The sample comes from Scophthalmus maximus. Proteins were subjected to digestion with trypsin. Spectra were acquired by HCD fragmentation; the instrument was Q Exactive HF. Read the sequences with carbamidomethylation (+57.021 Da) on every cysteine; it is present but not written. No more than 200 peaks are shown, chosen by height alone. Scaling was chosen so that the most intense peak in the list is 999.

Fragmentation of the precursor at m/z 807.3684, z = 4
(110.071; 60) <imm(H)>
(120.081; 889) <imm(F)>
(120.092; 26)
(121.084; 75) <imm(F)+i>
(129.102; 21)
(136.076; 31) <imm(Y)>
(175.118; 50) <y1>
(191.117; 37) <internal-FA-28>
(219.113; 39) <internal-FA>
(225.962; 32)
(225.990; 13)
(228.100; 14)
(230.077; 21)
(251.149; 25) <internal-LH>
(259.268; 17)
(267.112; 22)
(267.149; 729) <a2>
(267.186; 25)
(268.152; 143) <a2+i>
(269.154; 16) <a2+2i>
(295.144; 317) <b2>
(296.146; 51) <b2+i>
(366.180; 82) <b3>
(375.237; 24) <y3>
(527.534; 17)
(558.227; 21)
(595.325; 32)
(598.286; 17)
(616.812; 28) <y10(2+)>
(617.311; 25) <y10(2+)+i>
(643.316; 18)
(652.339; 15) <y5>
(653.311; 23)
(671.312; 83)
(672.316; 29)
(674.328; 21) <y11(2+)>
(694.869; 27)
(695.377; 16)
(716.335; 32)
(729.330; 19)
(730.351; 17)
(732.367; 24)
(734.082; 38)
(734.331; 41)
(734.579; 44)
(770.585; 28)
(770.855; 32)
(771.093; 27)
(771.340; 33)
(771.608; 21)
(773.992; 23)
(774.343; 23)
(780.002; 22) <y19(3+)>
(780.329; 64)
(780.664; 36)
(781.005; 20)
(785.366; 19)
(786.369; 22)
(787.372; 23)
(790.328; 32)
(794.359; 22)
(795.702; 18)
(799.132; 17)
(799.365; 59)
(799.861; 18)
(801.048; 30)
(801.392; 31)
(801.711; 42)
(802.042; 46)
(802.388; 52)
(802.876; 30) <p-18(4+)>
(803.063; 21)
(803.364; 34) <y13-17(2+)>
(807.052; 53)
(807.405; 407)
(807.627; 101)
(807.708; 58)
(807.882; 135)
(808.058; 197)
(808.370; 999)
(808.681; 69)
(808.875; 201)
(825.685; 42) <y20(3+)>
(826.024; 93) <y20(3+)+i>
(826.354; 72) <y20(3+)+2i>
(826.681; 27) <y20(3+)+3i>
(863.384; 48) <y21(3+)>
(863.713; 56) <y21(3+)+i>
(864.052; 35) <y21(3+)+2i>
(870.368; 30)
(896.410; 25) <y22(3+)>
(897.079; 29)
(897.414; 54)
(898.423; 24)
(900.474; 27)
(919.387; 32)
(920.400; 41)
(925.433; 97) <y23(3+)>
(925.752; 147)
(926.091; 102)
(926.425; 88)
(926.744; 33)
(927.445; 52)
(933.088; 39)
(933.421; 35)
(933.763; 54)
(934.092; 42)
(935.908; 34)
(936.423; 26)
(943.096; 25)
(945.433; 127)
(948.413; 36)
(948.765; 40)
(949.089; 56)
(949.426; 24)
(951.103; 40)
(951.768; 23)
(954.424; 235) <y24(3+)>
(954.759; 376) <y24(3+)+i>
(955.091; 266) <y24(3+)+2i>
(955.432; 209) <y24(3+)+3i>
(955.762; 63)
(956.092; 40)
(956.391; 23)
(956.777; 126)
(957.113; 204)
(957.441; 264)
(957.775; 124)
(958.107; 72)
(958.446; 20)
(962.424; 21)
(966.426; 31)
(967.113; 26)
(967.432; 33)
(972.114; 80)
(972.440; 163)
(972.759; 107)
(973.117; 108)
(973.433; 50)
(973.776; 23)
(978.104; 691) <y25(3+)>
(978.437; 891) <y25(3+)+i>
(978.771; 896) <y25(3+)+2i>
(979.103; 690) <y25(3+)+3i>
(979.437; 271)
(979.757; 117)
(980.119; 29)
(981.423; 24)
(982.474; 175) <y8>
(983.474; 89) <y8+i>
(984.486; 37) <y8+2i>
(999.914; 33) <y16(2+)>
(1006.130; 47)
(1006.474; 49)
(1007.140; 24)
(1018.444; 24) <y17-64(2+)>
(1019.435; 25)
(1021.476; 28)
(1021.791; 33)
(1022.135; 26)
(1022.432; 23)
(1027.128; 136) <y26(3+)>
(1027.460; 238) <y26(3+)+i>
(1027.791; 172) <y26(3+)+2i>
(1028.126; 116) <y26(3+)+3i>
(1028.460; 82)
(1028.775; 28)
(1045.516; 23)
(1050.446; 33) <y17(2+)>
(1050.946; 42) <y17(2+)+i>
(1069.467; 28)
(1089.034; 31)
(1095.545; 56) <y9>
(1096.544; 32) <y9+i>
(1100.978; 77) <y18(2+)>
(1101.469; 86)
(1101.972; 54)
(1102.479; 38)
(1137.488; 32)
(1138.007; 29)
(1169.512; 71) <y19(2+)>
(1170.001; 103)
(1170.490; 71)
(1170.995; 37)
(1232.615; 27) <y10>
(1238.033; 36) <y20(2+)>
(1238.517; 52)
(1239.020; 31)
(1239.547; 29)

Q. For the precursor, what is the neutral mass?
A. A neutral mass of 3225.444 Da follows from (m/z − 1.00728) × 4.

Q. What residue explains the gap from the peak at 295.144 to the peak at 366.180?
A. The gap comes to 71.036. The residue that fits is alanine (A), residue mass 71.037.

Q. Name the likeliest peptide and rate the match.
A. FFASSVLHHTTECSQM(+15.99)DHIGCLNYTVR (prob. 99%)

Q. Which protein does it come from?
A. 2-aminomuconic semialdehyde dehydrogenase (F2P81_024100, A0A6A4RVT0), residues 72 to 98 (other genes whose proteins hold it: 1).

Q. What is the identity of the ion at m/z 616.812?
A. m/z 616.812 is labelled y10(2+), which refers to the last 10 residues (HIGCLNYTVR), charge 2+.

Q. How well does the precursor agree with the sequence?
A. Theoretical m/z = 807.3680, thus error = +0.5 ppm.

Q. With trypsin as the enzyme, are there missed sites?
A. Zero.